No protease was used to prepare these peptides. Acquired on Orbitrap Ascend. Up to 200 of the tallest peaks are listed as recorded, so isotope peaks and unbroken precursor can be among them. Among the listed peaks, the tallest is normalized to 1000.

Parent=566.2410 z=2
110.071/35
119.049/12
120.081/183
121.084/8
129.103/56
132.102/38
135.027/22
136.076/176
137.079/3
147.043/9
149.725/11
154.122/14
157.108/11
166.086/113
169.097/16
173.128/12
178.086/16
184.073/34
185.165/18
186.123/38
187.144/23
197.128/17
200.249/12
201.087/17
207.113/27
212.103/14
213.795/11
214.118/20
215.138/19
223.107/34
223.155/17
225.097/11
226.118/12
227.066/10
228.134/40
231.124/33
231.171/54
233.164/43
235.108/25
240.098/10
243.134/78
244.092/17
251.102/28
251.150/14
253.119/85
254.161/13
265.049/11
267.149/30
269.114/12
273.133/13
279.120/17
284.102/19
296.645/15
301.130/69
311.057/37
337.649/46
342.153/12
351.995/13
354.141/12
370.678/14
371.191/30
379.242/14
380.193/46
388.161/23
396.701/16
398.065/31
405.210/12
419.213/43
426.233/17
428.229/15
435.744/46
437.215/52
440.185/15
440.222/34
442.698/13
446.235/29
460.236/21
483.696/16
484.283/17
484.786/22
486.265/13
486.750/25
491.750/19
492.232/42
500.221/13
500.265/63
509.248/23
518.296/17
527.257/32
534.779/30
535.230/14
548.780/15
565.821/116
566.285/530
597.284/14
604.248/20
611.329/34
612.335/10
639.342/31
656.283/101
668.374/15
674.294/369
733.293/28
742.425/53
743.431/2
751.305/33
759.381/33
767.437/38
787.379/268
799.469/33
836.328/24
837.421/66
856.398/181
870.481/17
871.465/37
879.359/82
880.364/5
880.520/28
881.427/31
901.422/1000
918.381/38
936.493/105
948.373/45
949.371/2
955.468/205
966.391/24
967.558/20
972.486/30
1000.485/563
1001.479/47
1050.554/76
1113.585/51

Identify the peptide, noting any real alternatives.
YHSFSEQSF
Match confidence: almost certain, 99%
Could also be: none

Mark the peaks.
110.071 imm. H, 120.081 imm. F, 121.084 imm. F iso1, 136.076 imm. Y, 137.079 imm. Y iso1, 166.086 y1, 235.108 y2-H2O, 253.119 y2, 273.133 a2, 301.130 b2, 388.161 b3, 440.185 b7 2+, 483.696 b8 2+, 535.230 b4, 604.248 b5-H2O, 733.293 b6-H2O, 751.305 b6, 879.359 b7, 880.364 b7 iso1, 948.373 b8-H2O, 949.371 b8-H2O iso1, 966.391 b8
Probably co-isolated: RPADSM(ox)LNVL (2+, m/z 566.30): 132.102 y1, 231.171 y2, 254.161 b2, 440.222 b4, 527.257 b5, 674.294 b6, 787.379 b7, 901.422 b8, 1000.485 b9